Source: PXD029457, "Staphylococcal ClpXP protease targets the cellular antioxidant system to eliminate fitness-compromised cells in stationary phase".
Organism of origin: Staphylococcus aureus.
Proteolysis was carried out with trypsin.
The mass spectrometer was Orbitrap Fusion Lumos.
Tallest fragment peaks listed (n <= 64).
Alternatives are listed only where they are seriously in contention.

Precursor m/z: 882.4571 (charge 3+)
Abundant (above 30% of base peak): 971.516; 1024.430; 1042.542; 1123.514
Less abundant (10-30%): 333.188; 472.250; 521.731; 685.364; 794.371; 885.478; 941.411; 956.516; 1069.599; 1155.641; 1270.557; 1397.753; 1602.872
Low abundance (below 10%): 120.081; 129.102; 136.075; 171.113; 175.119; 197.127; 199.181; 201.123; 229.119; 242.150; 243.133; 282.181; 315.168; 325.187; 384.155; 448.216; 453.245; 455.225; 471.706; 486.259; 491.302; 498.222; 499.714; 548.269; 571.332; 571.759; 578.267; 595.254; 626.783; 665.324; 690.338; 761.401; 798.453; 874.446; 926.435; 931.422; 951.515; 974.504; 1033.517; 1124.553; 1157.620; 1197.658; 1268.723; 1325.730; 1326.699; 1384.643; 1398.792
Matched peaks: 129.10: a2, 136.08: immonium Y, 175.12: y1, 315.17: internal SIN, 325.19: internal PVQ, 384.16: internal YYG, 453.25: internal PVQQ, 455.23: y4-NH3, 472.25: y4, 685.36: y6, 798.45: y7, 885.48: y8, 956.52: y9, 1069.60: y10, 1197.66: y11
ID: GVTVDYYGAPTPVQQLASINVPEAR, very likely, 90%
Modified residues: none
Molecular formula: C118H185N31O38
Calculated mass: 2644.3497 Da
Matched intensity: 24%
Bond coverage: 8 of 24
Neutral mass: 2644.349 Da
Specificity: one end was not made by the enzyme
Residues the ladder does not order: G1-Q14, N20-V21, P22-A24